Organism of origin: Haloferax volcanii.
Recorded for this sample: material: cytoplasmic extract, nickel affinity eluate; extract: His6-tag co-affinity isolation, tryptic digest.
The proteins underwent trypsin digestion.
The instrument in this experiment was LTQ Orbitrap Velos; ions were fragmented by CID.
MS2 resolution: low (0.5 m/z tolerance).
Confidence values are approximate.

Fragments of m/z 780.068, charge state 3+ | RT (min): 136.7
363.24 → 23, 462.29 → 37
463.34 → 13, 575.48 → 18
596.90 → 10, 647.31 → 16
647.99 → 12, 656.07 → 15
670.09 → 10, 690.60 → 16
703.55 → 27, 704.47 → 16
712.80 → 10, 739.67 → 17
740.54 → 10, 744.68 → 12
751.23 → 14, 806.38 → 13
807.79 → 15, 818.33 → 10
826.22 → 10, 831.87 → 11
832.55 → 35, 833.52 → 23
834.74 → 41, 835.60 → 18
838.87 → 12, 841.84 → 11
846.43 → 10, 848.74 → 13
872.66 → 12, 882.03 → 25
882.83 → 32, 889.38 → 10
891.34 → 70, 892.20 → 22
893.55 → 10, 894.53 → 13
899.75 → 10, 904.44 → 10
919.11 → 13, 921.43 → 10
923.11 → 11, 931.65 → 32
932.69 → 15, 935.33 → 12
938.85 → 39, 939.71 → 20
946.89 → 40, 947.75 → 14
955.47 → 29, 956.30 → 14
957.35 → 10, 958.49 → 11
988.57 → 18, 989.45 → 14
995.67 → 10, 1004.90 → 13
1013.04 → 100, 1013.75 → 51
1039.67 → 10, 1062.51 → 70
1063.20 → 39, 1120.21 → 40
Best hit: VDVDQLDELHELVEQ(deam)LVTSR - possible / VDVDQ(deam)LDELHELVEQLVTSR - unlikely
The peaks do not settle the modification site.
Precursor neutral mass: 2337.182 Da
Peak labels for the first candidate:
| m/z | ion |
|---|---|
| 363.24 | y3 |
| 462.29 | y4 |
| 575.48 | y5 |
| 834.74 | y14(2+) |
| 891.34 | y15(2+) |
| 955.47 | y16(2+) |
| 1013.04 | y17(2+) |
| 1062.51 | y18(2+) |
| 1120.21 | y19(2+) |
| 818.33 | b14(2+) |
| 882.83 | b15(2+) |
| 938.85 | b16(2+) |
| 988.57 | b17(2+) |
| 463.34 | y4 iso1 |